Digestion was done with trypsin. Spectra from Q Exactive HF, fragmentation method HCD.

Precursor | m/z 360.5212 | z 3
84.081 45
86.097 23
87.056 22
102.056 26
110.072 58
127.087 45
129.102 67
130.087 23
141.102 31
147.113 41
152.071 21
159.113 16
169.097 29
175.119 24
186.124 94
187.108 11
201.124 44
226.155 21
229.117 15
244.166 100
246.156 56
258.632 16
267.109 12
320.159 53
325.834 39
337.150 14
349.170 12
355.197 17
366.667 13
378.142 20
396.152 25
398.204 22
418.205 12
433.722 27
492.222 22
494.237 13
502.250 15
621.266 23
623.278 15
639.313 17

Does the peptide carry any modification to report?
None to report.

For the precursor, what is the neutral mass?
Applying (m/z − 1.00728) × 3 yields 1078.542 Da.

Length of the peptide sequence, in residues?
Residues: 10.

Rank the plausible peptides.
{"NVAGVHEEPK": "99%"}

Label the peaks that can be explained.
84.08  imm(K-NH3)
87.06  a(1)
102.06  imm(E)
110.07  imm(H)
129.10  y(1)-H2O
130.09  y(1)-NH3
147.11  y(1)
186.12  a(2)
187.11  y(3) 2+
226.16  y(2)-H2O
244.17  y(2)
267.11  int(HE)
320.16  y(5) 2+
355.20  y(3)-H2O
378.14  int(HEE-H2O)
396.15  int(HEE)
398.20  y(7) 2+
433.72  y(8) 2+
502.25  y(4)
639.31  y(5)

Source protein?
HIG1 domain-containing protein (CELE_M05D6.5, Q21524, Caenorhabditis elegans), residues 10 to 19.

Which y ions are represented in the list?
y1, y2, y3, y4, y5, y7 and y8.

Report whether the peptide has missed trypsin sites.
None were missed.

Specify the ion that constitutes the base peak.
m/z: 244.166 | Ion: y(2) | Description: the last 2 residues (PK), charge 1+